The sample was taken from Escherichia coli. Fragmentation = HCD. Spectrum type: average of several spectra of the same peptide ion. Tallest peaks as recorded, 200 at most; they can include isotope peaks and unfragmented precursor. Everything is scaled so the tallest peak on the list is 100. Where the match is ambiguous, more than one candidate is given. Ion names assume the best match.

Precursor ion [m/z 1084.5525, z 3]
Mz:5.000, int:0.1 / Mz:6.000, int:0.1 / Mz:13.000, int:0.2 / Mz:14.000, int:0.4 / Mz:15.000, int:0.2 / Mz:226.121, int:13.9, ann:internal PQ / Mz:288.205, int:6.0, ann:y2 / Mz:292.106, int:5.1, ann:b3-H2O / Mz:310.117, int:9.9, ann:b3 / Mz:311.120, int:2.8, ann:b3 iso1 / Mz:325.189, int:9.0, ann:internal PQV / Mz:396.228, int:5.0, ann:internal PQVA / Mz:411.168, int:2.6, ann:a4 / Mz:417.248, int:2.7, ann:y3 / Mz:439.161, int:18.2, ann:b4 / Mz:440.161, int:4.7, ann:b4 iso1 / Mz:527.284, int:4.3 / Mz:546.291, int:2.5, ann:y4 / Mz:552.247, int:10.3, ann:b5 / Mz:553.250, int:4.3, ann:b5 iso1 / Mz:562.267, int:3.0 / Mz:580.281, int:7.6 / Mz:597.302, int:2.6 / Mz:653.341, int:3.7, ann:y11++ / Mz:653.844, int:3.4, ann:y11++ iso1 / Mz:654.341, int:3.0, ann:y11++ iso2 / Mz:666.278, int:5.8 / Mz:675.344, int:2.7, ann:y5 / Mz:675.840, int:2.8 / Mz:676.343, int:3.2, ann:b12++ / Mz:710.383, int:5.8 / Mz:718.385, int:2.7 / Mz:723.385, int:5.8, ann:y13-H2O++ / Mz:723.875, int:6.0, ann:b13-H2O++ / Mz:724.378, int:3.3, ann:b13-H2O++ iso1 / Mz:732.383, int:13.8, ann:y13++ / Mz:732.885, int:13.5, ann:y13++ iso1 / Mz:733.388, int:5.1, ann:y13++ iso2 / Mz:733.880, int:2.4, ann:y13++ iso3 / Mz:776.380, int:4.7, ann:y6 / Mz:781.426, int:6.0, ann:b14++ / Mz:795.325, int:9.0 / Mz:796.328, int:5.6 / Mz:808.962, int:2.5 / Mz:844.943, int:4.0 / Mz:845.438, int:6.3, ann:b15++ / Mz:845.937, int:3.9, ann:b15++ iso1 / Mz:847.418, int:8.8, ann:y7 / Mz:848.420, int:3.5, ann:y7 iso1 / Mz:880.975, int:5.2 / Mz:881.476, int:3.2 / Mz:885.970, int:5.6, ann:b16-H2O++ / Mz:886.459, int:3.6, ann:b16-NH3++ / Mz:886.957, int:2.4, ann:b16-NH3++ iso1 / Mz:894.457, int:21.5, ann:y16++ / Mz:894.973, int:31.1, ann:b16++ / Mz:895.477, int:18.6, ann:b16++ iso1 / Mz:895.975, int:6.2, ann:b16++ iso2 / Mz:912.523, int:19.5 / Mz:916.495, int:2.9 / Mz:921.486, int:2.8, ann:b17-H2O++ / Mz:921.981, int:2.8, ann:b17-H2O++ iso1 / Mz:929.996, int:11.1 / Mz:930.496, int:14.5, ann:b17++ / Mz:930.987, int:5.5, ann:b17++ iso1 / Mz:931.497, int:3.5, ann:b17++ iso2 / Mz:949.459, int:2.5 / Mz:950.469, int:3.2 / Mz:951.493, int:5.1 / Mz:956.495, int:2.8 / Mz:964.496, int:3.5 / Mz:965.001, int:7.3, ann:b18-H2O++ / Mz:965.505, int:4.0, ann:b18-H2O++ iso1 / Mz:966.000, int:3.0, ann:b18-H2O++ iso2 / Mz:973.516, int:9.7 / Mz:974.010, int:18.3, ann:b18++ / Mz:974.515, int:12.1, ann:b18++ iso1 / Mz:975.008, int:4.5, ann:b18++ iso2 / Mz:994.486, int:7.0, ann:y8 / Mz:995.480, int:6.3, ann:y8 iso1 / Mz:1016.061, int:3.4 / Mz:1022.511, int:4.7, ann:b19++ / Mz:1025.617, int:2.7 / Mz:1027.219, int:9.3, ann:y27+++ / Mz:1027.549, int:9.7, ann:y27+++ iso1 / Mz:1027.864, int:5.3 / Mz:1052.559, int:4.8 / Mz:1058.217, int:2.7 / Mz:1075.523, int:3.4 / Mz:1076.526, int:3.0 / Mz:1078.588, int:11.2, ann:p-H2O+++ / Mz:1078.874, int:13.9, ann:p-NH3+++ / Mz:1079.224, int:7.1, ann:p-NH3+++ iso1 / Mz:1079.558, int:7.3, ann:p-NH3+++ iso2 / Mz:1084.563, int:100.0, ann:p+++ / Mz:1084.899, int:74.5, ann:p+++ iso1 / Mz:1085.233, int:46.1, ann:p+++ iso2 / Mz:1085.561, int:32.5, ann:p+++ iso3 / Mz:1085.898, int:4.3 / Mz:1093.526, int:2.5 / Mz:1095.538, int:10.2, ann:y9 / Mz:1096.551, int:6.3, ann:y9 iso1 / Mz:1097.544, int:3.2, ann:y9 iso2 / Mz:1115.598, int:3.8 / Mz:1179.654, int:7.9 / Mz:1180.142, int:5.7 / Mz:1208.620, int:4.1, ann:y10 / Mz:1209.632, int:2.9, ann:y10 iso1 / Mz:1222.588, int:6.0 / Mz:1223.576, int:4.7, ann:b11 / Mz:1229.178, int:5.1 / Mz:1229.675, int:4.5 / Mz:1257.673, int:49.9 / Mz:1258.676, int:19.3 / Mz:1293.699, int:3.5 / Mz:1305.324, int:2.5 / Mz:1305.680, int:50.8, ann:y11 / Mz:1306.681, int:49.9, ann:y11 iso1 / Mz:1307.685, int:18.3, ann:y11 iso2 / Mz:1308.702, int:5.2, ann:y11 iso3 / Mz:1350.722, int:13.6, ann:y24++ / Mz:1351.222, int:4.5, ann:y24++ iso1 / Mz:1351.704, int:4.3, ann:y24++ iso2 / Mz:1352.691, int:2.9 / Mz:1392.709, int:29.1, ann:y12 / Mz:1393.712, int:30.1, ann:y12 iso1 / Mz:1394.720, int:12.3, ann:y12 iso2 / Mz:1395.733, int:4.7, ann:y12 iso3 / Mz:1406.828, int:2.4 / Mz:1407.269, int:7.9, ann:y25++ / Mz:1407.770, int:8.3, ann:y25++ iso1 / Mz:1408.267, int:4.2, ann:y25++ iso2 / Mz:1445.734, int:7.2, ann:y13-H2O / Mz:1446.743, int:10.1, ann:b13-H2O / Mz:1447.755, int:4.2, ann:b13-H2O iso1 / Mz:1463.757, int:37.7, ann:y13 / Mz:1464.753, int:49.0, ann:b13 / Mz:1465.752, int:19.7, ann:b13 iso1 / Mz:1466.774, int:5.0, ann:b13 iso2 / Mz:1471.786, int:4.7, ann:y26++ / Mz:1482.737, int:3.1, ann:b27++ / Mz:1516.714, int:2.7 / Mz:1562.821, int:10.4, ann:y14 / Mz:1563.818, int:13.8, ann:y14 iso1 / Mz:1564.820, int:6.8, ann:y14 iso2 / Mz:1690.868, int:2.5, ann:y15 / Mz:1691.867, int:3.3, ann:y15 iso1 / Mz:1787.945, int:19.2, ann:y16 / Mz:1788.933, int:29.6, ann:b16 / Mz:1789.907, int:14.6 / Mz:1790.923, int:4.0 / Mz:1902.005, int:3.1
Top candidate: GDHELN(deam)EVKAEKLPQVASPLTFATEEEIR
How sure: tentative, 50%
Competing matches: GDHELNEVKAEKLPQ(deam)VASPLTFATEEEIR (tentative, 45%)
Localization is not certain.
Source protein: Proline--tRNA ligase (proS, P16659)
Residues: 300-328
Taxon: Escherichia coli